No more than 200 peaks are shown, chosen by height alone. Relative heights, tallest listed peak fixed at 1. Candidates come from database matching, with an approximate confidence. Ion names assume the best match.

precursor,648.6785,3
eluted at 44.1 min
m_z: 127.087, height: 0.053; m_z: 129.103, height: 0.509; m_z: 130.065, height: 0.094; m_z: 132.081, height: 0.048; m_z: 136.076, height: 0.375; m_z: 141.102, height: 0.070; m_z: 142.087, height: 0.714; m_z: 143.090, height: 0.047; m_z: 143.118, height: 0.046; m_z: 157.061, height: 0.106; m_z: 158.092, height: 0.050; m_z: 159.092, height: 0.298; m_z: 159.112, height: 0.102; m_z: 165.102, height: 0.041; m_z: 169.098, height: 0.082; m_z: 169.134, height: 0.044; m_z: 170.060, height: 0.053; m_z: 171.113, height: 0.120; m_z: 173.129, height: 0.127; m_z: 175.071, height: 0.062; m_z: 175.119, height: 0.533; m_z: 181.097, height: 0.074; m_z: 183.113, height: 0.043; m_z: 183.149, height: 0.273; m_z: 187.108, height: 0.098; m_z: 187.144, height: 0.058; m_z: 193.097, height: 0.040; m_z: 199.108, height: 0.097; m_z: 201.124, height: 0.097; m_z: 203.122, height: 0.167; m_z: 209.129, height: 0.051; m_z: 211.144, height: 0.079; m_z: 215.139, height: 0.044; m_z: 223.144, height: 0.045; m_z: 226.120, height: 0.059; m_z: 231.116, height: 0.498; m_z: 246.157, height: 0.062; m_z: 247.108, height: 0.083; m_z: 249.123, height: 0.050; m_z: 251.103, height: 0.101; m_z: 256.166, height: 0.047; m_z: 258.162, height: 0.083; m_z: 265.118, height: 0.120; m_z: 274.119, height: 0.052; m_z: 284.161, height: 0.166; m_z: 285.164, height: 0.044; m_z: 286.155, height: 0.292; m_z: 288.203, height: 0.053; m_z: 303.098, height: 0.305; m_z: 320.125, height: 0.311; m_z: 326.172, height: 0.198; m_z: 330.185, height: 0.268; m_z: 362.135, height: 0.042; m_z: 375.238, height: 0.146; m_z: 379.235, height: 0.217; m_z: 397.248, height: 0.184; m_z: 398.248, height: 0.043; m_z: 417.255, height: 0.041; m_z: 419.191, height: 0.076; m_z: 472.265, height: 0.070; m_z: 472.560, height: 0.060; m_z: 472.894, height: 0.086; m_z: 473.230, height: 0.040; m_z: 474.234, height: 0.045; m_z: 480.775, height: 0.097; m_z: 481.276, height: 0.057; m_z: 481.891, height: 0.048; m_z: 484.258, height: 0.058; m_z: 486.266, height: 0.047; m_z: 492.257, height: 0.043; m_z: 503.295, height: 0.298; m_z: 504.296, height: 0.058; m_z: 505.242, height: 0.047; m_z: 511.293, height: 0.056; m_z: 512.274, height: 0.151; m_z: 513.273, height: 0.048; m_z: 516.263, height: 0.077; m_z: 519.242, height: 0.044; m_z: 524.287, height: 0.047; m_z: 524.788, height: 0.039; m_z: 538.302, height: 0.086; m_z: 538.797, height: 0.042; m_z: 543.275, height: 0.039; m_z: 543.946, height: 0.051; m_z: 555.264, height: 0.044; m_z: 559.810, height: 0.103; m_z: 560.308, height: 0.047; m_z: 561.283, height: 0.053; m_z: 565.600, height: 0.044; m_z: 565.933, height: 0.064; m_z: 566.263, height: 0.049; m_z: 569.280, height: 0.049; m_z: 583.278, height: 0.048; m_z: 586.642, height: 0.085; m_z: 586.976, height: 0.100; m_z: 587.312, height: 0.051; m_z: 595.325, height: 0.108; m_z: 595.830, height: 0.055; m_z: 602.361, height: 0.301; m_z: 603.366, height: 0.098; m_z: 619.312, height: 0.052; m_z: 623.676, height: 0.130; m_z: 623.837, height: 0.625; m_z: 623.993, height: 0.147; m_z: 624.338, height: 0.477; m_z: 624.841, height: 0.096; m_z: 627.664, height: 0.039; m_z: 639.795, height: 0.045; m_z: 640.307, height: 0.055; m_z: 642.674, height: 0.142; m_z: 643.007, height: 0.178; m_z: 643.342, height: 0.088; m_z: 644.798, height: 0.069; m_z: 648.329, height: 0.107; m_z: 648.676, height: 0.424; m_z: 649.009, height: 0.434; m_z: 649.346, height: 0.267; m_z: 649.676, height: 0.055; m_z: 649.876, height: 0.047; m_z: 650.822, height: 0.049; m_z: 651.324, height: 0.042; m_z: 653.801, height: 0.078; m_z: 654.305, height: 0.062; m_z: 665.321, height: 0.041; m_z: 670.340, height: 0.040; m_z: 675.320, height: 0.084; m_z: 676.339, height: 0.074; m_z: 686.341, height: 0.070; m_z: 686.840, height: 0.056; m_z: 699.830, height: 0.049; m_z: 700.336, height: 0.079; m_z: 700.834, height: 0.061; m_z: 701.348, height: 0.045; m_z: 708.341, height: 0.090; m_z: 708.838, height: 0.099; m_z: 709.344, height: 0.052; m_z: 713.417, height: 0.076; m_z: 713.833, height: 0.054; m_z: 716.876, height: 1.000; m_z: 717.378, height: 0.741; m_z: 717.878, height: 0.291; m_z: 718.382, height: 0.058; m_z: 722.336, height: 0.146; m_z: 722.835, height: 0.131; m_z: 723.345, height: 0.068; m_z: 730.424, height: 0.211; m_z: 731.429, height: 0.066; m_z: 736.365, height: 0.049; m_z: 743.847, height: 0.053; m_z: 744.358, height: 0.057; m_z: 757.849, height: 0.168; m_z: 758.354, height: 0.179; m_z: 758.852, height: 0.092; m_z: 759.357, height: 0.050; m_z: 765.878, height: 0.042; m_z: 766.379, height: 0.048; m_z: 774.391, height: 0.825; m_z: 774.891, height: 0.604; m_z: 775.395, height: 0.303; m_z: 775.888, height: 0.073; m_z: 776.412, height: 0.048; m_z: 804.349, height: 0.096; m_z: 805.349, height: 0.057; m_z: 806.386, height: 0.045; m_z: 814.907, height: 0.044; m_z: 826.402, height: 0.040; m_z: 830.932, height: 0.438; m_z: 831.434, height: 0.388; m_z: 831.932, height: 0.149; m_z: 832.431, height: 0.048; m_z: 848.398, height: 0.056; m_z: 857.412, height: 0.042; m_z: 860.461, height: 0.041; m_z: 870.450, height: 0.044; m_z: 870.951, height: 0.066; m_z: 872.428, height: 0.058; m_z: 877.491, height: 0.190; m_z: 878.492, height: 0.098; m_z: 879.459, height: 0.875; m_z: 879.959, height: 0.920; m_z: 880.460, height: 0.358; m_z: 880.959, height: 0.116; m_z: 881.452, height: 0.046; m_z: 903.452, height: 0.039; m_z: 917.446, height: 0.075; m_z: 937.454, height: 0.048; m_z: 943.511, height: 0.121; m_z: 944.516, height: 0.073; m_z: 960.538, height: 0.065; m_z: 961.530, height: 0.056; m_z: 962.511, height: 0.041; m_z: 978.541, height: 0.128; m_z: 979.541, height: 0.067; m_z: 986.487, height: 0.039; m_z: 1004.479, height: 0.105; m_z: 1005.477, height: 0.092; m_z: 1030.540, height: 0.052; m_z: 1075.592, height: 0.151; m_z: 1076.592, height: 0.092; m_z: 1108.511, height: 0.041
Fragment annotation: 175.119 -> y1 +R; 960.538 -> y8; 480.775 -> y8²⁺; 524.287 -> y9²⁺ +S; 559.810 -> y10²⁺ +A; 595.325 -> y11²⁺ +A; 623.837 -> y12²⁺ +G; 716.876 -> y13²⁺ +W; 774.391 -> y14²⁺ +D; 830.932 -> y15²⁺ +I; 879.459 -> y16²⁺ +P; 586.642 -> y16³⁺; 284.161 -> b2 +K(cm)P; 397.248 -> b3 +I; 512.274 -> b4 +D; 158.092 -> y1-NH3; 943.511 -> y8-NH3; 1030.540 -> y9-NH3; 765.878 -> y14-NH3²⁺; 870.450 -> y16-H2O²⁺; 870.951 -> y16-NH3²⁺; 379.235 -> b3-H2O; 159.112 -> a1; 256.166 -> a2; 642.674 -> precursor-H2O³⁺; 648.676 -> precursor³⁺; 326.172 -> internal PID; 640.307 -> internal PIDWGA; 159.092 -> imm(W); 285.164 -> b2+i; 398.248 -> b3+i; 481.276 -> y8²⁺+i; 513.273 -> b4+i; 524.788 -> y9²⁺+i; 560.308 -> y10²⁺+i; 586.976 -> y16³⁺+i; 587.312 -> y16³⁺+2i; 595.830 -> y11²⁺+i; 624.338 -> y12²⁺+i; 624.841 -> y12²⁺+2i; 643.007 -> precursor-H2O³⁺+i; 643.342 -> precursor-H2O³⁺+2i; 649.009 -> precursor³⁺+i; 649.346 -> precursor³⁺+2i; 649.676 -> precursor³⁺+3i; 717.378 -> y13²⁺+i; 717.878 -> y13²⁺+2i; 718.382 -> y13²⁺+3i; 766.379 -> y14-NH3²⁺+i; 774.891 -> y14²⁺+i; 775.395 -> y14²⁺+2i; 831.434 -> y15²⁺+i; 831.932 -> y15²⁺+2i; 832.431 -> y15²⁺+3i; 879.959 -> y16²⁺+i; 880.460 -> y16²⁺+2i; 880.959 -> y16²⁺+3i; 944.516 -> y8-NH3+i
Putative IDs:
1. K(cm)PIDWGAASPAVQSFRR | likely
Measured neutral mass: 1943.014 Da

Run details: The biological source of the sample is Homo sapiens. Experimental condition: material: lens fiber cells; extract: urea-insoluble fraction; lens region: outer nucleus. Protease: trypsin. Run on Q Exactive, fragmented with HCD.